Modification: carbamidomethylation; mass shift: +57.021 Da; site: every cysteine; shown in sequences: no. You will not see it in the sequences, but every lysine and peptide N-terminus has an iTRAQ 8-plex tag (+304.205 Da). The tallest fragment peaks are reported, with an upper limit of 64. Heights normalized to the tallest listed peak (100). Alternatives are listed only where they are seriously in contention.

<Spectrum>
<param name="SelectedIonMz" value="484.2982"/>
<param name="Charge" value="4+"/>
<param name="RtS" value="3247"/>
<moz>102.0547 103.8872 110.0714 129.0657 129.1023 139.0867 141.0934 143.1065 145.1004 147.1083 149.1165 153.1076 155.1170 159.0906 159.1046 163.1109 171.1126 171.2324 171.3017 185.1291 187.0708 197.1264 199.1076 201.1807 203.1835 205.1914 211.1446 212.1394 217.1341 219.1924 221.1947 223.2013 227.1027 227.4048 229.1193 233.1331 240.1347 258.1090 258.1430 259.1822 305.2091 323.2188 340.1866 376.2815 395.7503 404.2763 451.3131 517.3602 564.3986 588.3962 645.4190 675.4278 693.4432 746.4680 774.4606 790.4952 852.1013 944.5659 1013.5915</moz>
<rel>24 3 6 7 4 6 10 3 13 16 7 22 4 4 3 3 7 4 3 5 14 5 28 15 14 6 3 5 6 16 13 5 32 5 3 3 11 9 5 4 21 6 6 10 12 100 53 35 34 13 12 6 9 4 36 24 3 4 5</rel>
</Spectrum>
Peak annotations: b1 (404.28), y1 (451.31), b5 (774.46), b2 (517.36), y2 (564.40), internal PE (227.10), internal PE-CO (199.11), Imm-E (102.05), y4 (790.50), intact tag (305.21), internal GE (187.07), b3 (588.40), b4 (645.42), y4 2+ (395.75), internal LGS-H2O (240.13), a1 (376.28), internal AGE (258.11), y3 (693.44), internal AG (129.07), internal LG (171.11), internal LPE (340.19), y3-H2O (675.43), internal LGS (258.14), b8-H2O (1013.59), internal IA (185.13), b7 (944.57), a5 (746.47), internal LP (211.14)
Interpretation: VIAGELGSLPELK
Assignment confidence: firm
Modified residues: only the fixed ones
Molecular formula: C74[13C]14H152N20[15N]2O25
Intensity explained: 71%
Cleavages seen: 10 of 12
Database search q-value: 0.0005
Neutral mass: 1933.164 Da
Stretches of unproven order: L6-G7, S8-L9

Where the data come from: Sampled organism(s): Capra hircus. Recorded for this sample: strain: Anhui white goat; material: ovary; itraq mix: prepubertal and pubertal ovaries. The digest was prepared with trypsin. MS used: Q Exactive HF.